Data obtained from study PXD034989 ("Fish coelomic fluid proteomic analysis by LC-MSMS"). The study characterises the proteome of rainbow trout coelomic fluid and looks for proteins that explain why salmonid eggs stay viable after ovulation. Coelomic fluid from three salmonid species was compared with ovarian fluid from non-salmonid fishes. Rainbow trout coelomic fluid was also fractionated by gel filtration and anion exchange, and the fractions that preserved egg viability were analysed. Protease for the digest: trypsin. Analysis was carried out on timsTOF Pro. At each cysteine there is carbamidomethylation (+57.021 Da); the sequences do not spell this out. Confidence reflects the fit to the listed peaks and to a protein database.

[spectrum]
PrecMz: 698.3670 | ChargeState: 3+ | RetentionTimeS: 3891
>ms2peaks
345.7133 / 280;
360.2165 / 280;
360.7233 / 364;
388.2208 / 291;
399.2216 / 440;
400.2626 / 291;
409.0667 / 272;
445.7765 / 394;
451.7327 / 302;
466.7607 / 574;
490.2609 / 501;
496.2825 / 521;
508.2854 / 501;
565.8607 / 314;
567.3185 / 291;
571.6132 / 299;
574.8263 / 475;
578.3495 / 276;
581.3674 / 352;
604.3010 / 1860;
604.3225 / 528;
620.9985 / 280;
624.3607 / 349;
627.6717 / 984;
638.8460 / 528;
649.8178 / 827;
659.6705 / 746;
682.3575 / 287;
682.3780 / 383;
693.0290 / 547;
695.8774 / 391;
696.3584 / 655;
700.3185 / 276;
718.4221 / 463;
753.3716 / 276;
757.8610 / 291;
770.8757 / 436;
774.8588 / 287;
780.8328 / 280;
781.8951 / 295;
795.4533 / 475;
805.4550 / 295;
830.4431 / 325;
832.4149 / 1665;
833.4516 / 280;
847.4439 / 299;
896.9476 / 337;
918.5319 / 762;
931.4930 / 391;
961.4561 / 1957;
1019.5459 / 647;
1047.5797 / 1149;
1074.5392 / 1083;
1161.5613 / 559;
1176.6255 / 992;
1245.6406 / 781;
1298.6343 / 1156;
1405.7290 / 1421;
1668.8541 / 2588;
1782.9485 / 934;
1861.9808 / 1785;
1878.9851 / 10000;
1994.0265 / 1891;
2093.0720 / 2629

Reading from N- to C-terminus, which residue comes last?
R, that is, arginine.

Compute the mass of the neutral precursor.
Taking the proton mass 1.00728 off the m/z and then multiplying by 3 gives 2092.079 Da.

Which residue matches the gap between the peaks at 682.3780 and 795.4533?
They sit 113.0753 apart, and that matches leucine or isoleucine (L/I) (residue mass 113.0841).

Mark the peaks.
490.2609 (y(4)), 604.3010 (y(5) +N), 832.4149 (y(7) +EV), 961.4561 (y(8) +E), 1074.5392 (y(9) +L), 1161.5613 (y(10) +S), 1298.6343 (y(11) +H), 649.8178 (y(11)²⁺), 770.8757 (y(13)²⁺ +EI), 1668.8541 (y(14) +K), 1878.9851 (y(16) +PI), 1994.0265 (y(17) +D), 682.3780 (b(6)), 795.4533 (b(7) +I), 466.7607 (b(8)²⁺ +H), 1019.5459 (b(9) +S), 1861.9808 (y(16)-NH3), 931.4930 (y(16)-NH3²⁺), 2093.0720 (prec), 508.2854 (internal KEIH), 581.3674 (internal PIKEI), 718.4221 (internal PIKEIH)

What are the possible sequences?
VDPIKEIHSLEEVNTVDR (confidence 99%)

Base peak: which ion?
The annotation at m/z 1878.9851 is y(16), which stands for the last 16 residues (PIKEIHSLEEVNTVDR), charge 1+.

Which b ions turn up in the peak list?
b6, b7, b8 and b9.